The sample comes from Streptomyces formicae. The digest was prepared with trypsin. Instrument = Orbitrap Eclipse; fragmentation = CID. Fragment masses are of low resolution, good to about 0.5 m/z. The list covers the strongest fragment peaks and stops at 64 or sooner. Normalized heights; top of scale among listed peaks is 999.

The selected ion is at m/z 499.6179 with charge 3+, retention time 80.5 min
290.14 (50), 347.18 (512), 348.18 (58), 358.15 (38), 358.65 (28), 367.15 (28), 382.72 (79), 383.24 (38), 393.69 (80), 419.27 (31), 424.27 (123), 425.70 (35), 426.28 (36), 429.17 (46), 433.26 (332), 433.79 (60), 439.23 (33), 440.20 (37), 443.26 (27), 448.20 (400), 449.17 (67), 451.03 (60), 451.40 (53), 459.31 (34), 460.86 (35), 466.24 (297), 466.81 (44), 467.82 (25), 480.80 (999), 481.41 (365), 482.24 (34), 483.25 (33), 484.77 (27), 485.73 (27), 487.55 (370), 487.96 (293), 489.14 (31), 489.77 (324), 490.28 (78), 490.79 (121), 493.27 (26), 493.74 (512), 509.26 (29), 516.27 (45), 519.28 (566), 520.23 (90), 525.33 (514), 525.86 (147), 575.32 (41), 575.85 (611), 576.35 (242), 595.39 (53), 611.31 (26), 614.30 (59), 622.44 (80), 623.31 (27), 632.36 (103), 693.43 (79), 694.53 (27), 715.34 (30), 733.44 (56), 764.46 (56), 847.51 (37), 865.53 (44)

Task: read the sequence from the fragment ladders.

At charge 3+, a precursor m/z of 499.6179 gives a neutral mass of 1495.832 Da.

y ladder, starting at 19.018 for water plus a proton, read from the C-terminus:
y2 290.14: +271.12 = a gap that may be D + R (this step gives no order)
y3 347.18: +57.04 = G
y4 448.20: +101.02 = T
y5 519.28: +71.08 = A
y6 632.36: +113.08 = L/I
y7 733.44: +101.08 = T
From: last y ion; to: whole peptide (MH+); difference: 763.40 = a stretch of undetermined residues

b series, read from the N-terminus, beginning at a proton (1.007):
b2 509.26: +508.25 = a gap that may be F + G, or G + M(+15.99), after taking off the terminal +304.21 (this step gives no order)
b3 622.44: +113.18 = L/I
b4 693.43: +70.99 = A
b5 764.46: +71.03 = A
b6 865.53: +101.07 = T

These singly charged ions give only part of the sequence: [gap 508.25]LAATLATG[gap 271.12]. Leu and Ile weigh the same, so both are written L.

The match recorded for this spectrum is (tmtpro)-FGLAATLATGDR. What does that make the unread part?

508.25: (tmtpro)-FG, 508.297 by calculation
271.12: DR, 271.128 by calculation
Whole peptide: calculated 1495.832 Da, measured 1495.832.

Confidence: secure, 99%
Fragment annotation:
y2: 290.14
y3: 347.18
a1 or b6-H2O++: 424.27
b6++: 433.26
y4: 448.20
y4 iso1: 449.17
b7-H2O++: 480.80
a2: 481.41
b7++: 489.77
precursor-H2O+++: 493.74
b2: 509.26
y5: 519.28
y5 iso1: 520.23
b8++: 525.33
b9++: 575.85
b3: 622.44
b3 iso1: 623.31
y6: 632.36
b4: 693.43
b4 iso1: 694.53
y7: 733.44
b5: 764.46
b6: 865.53